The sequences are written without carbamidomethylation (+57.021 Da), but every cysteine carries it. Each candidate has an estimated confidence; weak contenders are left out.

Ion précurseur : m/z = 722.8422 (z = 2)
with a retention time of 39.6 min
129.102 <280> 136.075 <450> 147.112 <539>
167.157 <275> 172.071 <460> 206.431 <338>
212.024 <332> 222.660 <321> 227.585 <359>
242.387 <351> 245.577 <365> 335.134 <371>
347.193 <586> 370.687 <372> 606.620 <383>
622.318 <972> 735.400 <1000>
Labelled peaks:
  147.112 y1 +K
  347.193 y3 +AE
  622.318 y5 +FQ
  735.400 y6 +I
  172.071 b2 +NG
  335.134 b3 +Y
  129.102 y1-H2O
  136.075 immonium Y
Ranked matches: {"NGYDM[Oxidation]LIFQAEK": "confident"}
Chemical formula: C64H97N15O21S | Precursor mass error: -0.4 ppm | Matched intensity: 60% | Backbone bonds with an ion: 6 of 11 | Protein match: Shikimate dehydrogenase substrate binding, N-terminal domain protein (Fjoh_2589, A5FGQ5) | Protein positions: 231-242 | Organism: Flavobacterium johnsoniae | Neutral mass: 1443.670 Da | Stretches of unproven order: N1-G2, D4-L6, F8-Q9, A10-E11

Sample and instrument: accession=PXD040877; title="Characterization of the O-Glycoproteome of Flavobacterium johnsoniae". Species sampled: Flavobacterium johnsoniae UW101. Sample conditions: strain: UW101; extract: SDS-PAGE gel bands, trypsin digest. The digestion used trypsin. Measurements were performed with Orbitrap Fusion Lumos as the instrument.